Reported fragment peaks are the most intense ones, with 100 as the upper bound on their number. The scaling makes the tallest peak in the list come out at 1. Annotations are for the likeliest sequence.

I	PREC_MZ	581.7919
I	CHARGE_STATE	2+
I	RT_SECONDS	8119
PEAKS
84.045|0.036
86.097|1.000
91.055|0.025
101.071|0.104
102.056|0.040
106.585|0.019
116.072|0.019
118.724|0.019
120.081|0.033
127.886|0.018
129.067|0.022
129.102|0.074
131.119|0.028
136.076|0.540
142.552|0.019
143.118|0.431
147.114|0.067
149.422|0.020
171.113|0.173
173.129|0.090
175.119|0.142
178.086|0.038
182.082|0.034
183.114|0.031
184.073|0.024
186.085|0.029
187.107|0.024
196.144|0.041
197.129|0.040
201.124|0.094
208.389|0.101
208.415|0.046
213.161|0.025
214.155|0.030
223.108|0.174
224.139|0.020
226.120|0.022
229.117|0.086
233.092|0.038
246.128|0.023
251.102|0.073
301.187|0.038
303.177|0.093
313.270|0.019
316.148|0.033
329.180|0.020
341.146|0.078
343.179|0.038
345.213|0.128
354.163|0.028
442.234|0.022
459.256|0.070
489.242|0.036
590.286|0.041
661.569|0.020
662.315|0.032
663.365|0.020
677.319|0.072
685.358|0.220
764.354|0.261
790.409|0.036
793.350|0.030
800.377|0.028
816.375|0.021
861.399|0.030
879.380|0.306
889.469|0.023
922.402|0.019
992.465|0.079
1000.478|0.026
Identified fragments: 175.119 -> y1 +R, 303.177 -> y2 +Q, 489.242 -> y4 +GE, 590.286 -> y5 +T, 677.319 -> y6 +S, 764.354 -> y7 +S, 879.380 -> y8 +D, 992.465 -> y9 +I, 171.113 -> b2 +GI, 143.118 -> a2, 201.124 -> int ID-CO, 229.117 -> int ID, 316.148 -> int IDS, 84.045 -> imm E-H2O, 86.097 -> imm L/I, 101.071 -> imm Q, 102.056 -> imm E
Assignment: GIIDSSTGEQR (99%)
PTMs: none
Formula: C46H79N15O20
Monoisotopic mass: 1161.5626 Da
Precursor error: +5.7 ppm
Explained intensity: 52%
Bonds covered: 8 of 10
From protein: Calcium-transporting ATPase (ATP2B3, A0ABI7VRQ7)
Protein positions: 1041-1051
Observed mass: 1161.569 Da
Residues whose order the peaks leave open: G1-I2, G8-E9

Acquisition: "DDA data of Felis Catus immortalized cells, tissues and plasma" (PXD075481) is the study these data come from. Organism(s): Felis catus. Conditions of this sample: material: brain tissue; health: healthy. Digest: trypsin. Precursors were fragmented using HCD; instrument: Q Exactive HF.